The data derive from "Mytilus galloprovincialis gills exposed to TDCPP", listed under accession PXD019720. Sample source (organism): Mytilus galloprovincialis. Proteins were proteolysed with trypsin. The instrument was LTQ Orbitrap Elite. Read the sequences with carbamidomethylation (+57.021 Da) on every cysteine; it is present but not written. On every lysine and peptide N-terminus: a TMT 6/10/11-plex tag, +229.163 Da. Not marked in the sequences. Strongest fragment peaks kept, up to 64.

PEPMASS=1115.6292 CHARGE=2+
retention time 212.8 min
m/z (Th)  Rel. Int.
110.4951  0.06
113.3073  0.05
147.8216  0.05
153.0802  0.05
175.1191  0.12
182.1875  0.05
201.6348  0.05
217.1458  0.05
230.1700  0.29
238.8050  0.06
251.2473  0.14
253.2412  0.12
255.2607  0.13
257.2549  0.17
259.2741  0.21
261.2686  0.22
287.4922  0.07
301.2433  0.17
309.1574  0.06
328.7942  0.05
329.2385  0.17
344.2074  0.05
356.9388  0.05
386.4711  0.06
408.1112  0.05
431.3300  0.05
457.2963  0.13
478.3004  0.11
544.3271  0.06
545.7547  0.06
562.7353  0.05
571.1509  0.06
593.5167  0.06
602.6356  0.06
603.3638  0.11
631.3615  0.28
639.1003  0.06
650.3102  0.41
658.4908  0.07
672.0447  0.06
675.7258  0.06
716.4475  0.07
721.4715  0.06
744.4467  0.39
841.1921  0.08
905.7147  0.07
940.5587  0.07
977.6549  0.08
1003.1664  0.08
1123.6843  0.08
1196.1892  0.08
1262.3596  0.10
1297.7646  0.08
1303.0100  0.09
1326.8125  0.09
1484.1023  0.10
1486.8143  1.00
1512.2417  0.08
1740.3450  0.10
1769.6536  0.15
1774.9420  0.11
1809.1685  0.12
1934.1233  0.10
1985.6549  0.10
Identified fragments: 175.1191 -> y1, 230.1700 -> intact tag, 301.2433 -> a1, 329.2385 -> b1, 457.2963 -> b2, 544.3271 -> b3, 603.3638 -> a4, 631.3615 -> b4, 650.3102 -> y6, 716.4475 -> a5, 744.4467 -> b5, 940.5587 -> b7, 1486.8143 -> y14
Peptide call: VQSSLPVISVILDTSTADR (90%)
Mods: only the fixed ones; Molecular formula: C94[13C]4H169N24[15N]O33; Mass error: +0.9 ppm; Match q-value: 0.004; Source protein: Fibrillin 1 (MGAL_10B012174, A0A8B6BVV5); Protein's organism: Mytilus galloprovincialis; Order not fixed by the main ion series: P6-V7, I8-D13, T14-D18